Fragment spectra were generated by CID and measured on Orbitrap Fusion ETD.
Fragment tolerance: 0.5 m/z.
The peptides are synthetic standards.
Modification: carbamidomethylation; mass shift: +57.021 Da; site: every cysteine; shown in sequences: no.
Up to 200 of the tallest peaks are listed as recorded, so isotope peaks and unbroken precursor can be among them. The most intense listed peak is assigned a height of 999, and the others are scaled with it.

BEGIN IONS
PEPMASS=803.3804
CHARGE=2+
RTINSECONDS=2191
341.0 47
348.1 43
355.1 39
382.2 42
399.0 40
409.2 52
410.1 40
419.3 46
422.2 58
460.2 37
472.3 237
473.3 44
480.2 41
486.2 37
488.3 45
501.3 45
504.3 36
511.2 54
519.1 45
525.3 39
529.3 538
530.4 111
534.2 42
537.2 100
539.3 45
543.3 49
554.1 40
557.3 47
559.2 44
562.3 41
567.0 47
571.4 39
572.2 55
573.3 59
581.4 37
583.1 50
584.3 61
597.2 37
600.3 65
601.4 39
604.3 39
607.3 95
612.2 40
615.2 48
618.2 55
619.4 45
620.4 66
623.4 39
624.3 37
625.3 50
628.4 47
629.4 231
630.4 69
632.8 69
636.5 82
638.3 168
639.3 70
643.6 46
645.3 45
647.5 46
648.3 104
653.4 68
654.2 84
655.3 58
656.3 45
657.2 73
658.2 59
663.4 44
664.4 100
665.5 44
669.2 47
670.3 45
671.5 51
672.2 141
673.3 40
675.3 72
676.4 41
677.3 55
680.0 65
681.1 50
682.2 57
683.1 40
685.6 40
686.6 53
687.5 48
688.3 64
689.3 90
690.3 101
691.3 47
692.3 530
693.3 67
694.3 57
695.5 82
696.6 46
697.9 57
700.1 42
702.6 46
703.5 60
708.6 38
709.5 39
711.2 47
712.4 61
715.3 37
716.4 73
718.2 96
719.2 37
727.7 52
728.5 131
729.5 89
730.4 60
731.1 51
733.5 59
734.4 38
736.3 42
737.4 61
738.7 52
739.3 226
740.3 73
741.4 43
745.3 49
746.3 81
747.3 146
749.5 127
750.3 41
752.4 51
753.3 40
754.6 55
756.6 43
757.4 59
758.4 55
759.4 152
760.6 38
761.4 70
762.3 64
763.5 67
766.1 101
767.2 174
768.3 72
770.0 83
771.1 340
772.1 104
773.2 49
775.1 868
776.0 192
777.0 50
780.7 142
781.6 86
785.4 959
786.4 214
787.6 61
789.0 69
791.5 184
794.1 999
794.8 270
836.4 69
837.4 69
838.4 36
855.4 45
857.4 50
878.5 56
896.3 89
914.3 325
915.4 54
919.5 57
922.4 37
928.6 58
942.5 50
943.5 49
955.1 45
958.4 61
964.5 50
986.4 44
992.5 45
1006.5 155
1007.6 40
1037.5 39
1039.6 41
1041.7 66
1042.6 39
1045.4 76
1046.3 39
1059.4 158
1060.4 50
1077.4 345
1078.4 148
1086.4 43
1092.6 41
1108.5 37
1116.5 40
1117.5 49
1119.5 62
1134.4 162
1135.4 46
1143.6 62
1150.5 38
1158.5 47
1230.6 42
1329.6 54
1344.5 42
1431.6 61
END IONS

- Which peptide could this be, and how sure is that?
  * YSDYASQVYGPLSR [confident, 99%]

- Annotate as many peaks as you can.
  794.1 → prec-18^2+
529.3 → y5
692.3 → y6
1077.4 → b9 or y10
914.3 → b8
472.3 → y4
791.5 → y7
1134.4 → b10
1059.4 → b9-18
1006.5 → y9
530.4 → y5 isotope
896.3 → b8-18
693.3 → y6 isotope
600.3 → b5
1431.6 → b13
919.5 → y8
915.4 → b8 isotope
669.2 → b6-18
1135.4 → b10 isotope
473.3 → y4 isotope
1007.6 → y9 isotope

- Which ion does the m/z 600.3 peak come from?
  What appears at m/z 600.3 is b5, namely the first 5 residues (YSDYA), charge 1+.

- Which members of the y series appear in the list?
  y4, y5, y6, y7, y8 and y9.